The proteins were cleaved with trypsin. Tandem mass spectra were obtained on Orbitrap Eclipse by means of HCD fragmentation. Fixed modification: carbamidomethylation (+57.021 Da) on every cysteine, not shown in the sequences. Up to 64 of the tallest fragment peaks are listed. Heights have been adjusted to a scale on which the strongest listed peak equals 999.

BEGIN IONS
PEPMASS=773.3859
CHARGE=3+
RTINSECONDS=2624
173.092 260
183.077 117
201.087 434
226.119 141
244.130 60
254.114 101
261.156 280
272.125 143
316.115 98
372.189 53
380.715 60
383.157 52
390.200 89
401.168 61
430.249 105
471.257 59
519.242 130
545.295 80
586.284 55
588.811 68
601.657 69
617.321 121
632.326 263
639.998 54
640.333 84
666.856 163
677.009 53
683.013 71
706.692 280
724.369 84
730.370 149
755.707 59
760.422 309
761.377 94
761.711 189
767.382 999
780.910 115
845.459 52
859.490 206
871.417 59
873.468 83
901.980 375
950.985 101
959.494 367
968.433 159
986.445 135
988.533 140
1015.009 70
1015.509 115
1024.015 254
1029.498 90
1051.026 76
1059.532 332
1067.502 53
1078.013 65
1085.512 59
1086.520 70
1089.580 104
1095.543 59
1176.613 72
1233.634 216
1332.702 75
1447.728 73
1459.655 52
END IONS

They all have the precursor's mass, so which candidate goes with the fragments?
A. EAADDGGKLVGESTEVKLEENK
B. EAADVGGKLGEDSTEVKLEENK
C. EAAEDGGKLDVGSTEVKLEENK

Option C, EAAEDGGKLDVGSTEVKLEENK. Matched b and y ions: 20 for A, 20 for B and 34 for C.

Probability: 0.99
Annotated peaks: 173.092 [a(2)] | 183.077 [b(2)-H2O] | 201.087 [b(2)] | 244.130 [a(3)] | 254.114 [b(3)-H2O] | 261.156 [y(2)] | 272.125 [b(3)] | 316.115 [internal AED] | 372.189 [y(3)-H2O] | 380.715 [y(6)++] | 383.157 [b(4)-H2O] | 390.200 [y(3)] | 401.168 [b(4)] | 430.249 [y(7)++] | 519.242 [y(4)] | 545.295 [y(9)++] | 588.811 [y(10)++] | 617.321 [y(11)++] | 632.326 [y(5)] | 666.856 [y(12)++] | 683.013 [y(19)+++] | 706.692 [y(20)+++] | 724.369 [y(13)++] | 730.370 [y(21)+++] | 760.422 [y(6)] | 767.382 [precursor-H2O+++] | 780.910 [y(14)++] | 859.490 [y(7)] | 871.417 [b(9)] | 873.468 [y(16)++] | 901.980 [y(17)++] | 950.985 [y(18)-NH3++] | 959.494 [y(18)++] | 968.433 [b(10)-H2O] | 986.445 [b(10)] | 988.533 [y(8)] | 1015.009 [y(19)-H2O++] | 1015.509 [y(19)-NH3++] | 1024.015 [y(19)++] | 1029.498 [b(20)++] | 1051.026 [y(20)-NH3++] | 1059.532 [y(20)++] | 1067.502 [b(11)-H2O] | 1078.013 [b(21)-NH3++] | 1085.512 [b(11)] | 1086.520 [b(21)++] | 1089.580 [y(9)] | 1176.613 [y(10)] | 1233.634 [y(11)] | 1332.702 [y(12)] | 1447.728 [y(13)] | 1459.655 [b(15)]